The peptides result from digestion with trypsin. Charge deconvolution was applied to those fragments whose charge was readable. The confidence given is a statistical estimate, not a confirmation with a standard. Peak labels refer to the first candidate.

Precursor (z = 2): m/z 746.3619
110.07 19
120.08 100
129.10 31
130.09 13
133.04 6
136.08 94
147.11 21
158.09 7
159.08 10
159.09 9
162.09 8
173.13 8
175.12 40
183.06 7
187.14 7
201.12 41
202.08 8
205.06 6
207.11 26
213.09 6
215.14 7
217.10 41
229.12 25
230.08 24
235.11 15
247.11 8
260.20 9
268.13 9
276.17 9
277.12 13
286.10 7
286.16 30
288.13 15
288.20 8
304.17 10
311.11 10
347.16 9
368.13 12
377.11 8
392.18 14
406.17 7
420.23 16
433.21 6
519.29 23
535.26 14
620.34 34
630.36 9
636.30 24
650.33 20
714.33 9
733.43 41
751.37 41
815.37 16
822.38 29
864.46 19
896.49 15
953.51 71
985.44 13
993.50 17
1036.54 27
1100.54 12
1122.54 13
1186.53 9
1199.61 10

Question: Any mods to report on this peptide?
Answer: Yes. The peptide carries the following: oxidation on M4.

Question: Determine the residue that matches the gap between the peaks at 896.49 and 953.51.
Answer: The observed gap, 57.02, agrees with the residue mass of glycine (G), 57.02.

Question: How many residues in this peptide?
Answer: Residue count: 13.

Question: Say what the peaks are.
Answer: 175.12 is y1+ | 519.29 is y5+ | 620.34 is y6+ | 733.43 is y7+ | 896.49 is y8+ | 953.51 is y9+ | 1100.54 is y10+ | 229.12 is b2+ | 392.18 is b3+ | 158.09 is y1-NH3+ | 1036.54 is y10-CH4SO+ | 1199.61 is y11-CH4SO+ | 201.12 is a2+ | 368.13 is internal YM(+15.99)G | 136.08 is imm Y

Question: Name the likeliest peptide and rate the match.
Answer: DLYM(+15.99)GYLTGSTVR
Certainty: firm, 99%